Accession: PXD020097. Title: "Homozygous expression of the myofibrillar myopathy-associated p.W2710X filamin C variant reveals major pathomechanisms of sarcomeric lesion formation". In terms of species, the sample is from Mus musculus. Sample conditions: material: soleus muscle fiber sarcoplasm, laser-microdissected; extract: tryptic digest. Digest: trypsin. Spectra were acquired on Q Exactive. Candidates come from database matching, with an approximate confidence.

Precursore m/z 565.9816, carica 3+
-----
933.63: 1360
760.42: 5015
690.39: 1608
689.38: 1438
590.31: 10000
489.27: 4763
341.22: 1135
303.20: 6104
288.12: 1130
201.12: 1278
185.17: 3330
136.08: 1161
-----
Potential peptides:
#1 VIQYFATIAVTGEK[+27.9949]K (long shot)
Neutral mass: 1694.923 Da
Annotation: imm Y = 136.08, a2 = 185.17, internal-VT = 201.12, internal-TGE = 288.12, y2 = 303.20, b3 = 341.22, y4 = 489.27, y5 = 590.31, y6 = 689.38, y7 = 760.42